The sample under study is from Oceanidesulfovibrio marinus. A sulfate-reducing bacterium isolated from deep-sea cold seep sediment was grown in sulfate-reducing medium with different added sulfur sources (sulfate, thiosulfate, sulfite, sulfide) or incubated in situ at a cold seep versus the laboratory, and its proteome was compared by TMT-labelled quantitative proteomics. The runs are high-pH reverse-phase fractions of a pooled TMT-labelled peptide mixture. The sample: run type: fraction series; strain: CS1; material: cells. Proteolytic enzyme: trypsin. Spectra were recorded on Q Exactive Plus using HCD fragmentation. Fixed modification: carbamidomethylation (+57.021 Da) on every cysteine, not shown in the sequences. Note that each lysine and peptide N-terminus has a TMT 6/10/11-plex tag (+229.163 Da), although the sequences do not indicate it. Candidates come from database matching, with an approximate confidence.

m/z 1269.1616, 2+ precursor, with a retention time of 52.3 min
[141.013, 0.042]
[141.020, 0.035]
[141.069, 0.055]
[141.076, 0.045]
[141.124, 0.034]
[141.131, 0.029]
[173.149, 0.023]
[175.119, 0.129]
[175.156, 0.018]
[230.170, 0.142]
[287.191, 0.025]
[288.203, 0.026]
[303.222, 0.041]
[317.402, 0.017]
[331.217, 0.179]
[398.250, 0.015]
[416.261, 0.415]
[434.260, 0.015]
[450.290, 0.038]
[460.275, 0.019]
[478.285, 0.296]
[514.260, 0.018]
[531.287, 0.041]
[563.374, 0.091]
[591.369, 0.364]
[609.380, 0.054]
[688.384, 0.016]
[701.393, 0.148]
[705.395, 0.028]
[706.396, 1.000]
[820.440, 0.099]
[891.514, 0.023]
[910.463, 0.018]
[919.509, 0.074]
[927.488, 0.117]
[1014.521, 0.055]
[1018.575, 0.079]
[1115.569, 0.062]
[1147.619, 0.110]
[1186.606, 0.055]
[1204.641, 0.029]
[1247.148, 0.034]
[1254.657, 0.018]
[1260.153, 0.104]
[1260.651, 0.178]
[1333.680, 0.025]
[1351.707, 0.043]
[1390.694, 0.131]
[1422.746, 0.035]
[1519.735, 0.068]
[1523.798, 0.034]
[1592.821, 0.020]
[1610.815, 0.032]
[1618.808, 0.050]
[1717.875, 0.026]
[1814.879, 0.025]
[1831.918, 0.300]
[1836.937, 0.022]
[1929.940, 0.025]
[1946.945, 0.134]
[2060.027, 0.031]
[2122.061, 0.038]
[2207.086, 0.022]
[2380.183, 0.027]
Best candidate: TFIN(+0.98)NVVEGFATSPEGIDQLR
Certainty: confident, 99%
Mods: deamidation on N4 | Monoisotopic mass: 2536.3012 Da | Backbone bonds with an ion: 18 of 20 | Taxon: Oceanidesulfovibrio marinus
Explained peaks:
* 175.119 = y1
* 230.170 = whole tag
* 288.203 = y2
* 303.222 = a1
* 331.217 = b1
* 398.250 = y3-H2O
* 416.261 = y3
* 450.290 = a2
* 460.275 = b2-H2O
* 478.285 = b2
* 514.260 = y4-NH3
* 531.287 = y4
* 563.374 = a3
* 591.369 = b3
* 688.384 = b4-H2O
* 701.393 = y6
* 706.396 = b4
* 820.440 = b5
* 891.514 = a6
* 910.463 = y8-NH3
* 919.509 = b6
* 927.488 = y8
* 1014.521 = y9
* 1018.575 = b7
* 1115.569 = y10
* 1147.619 = b8
* 1186.606 = y11
* 1204.641 = b9
* 1260.153 = precursor-H2O++
* 1260.651 = precursor-NH3++
* 1333.680 = y12
* 1351.707 = b10
* 1390.694 = y13
* 1422.746 = b11
* 1519.735 = y14
* 1523.798 = b12
* 1592.821 = b13-H2O
* 1610.815 = b13
* 1618.808 = y15
* 1717.875 = y16
* 1814.879 = y17-NH3
* 1831.918 = y17
* 1946.945 = y18
* 2060.027 = y19
* 2122.061 = b18
* 2207.086 = y20